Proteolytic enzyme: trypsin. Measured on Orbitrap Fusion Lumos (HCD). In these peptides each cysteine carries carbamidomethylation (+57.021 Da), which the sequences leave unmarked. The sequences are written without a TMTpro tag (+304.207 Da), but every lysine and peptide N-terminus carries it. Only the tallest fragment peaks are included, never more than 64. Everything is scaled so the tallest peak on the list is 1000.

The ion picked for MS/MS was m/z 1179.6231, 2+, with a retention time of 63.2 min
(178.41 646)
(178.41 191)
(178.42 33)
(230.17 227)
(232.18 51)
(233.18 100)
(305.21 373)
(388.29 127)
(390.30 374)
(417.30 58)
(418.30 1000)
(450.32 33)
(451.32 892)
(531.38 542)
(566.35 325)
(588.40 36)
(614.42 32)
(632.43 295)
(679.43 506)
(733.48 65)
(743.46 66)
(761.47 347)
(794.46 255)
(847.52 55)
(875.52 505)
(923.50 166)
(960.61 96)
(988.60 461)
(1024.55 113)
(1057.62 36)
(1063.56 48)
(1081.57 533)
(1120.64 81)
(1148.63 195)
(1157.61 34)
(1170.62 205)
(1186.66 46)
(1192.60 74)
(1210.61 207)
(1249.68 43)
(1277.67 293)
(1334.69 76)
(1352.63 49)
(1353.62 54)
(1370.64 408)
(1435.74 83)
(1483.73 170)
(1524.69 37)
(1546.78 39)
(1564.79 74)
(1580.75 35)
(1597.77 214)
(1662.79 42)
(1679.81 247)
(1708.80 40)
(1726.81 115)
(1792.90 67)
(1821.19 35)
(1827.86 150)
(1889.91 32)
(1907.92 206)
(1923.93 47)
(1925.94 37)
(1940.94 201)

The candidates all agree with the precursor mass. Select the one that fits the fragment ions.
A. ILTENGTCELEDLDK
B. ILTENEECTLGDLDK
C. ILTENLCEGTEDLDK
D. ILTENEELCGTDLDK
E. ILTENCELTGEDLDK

Answer: C

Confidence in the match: very strong, 99%
Fragment assignments: 418.30 b1, 451.32 y1, 531.38 b2, 1081.57 y7, 679.43 y3, 875.52 b5, 988.60 b6, 1370.64 y9, 390.30 a1, 305.21 intact tag, 761.47 b4, 566.35 y2, 632.43 b3, 1277.67 b8, 794.46 y4, 1679.81 b12, 1597.77 y11, 1210.61 y8, 1907.92 b14, 1170.62 precursor-H2O++, 1940.94 y14, 1148.63 b7, 1483.73 y10, 923.50 y5, 1827.86 y13, 1726.81 y12, 1024.55 y6, 960.61 a6, 1435.74 b10, 1120.64 a7, 1334.69 b9, 1192.60 y8-H2O, 1564.79 b11, 1792.90 b13, 743.46 b4-H2O, 733.48 a4, 847.52 a5, 1353.62 y9-NH3, 1352.63 y9-H2O, 1063.56 y7-H2O, 1923.93 y14-NH3, 1249.68 a8, 1662.79 b12-NH3, 1708.80 y12-H2O, 1546.78 b11-H2O, 1580.75 y11-NH3, 614.42 b3-H2O, 1889.91 b14-H2O